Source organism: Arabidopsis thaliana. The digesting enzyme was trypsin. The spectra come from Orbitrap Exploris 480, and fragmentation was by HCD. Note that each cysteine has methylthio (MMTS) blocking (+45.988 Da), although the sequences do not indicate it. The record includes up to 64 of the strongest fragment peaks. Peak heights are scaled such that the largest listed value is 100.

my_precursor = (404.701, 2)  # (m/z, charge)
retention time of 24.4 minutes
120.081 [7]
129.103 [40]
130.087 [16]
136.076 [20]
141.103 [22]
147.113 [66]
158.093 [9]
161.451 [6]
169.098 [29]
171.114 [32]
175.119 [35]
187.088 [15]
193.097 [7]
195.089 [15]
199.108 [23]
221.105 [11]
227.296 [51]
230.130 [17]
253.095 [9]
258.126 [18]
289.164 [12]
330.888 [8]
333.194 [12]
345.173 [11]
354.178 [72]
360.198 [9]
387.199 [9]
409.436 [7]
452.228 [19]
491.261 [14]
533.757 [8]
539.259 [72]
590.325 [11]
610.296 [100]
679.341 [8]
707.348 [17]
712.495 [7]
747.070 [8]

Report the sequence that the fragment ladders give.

The neutral mass is 807.387 Da for the 2+ precursor at m/z 404.701.

y series from the C-terminal end, starting value H2O + H+ (19.018):
y1 175.119: +156.101 = R
y? 289.164: +114.045 = maybe N, or G + G
y? 452.228: +163.064 = Y
y? 539.259: +87.031 = S
y? 610.296: +71.037 = A
y? 707.348: +97.052 = P
Last y ion to MH+: 101.05 = T

Partial sequence: TPASY<gap 114.045>R.

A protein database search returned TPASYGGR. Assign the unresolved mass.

114.045: GG, 114.043 by calculation
Peptide mass: 807.388 Da (calculated).

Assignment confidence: 0.99
Explained peaks: 136.076 [imm Y], 141.103 [internal PA-CO], 158.093 [y_1-NH3], 169.098 [internal PA], 171.114 [a_2], 175.119 [y_1], 199.108 [b_2], 289.164 [y_3], 345.173 [y_7-H2O^2+], 354.178 [y_7^2+], 452.228 [y_4], 539.259 [y_5], 610.296 [y_6], 707.348 [y_7]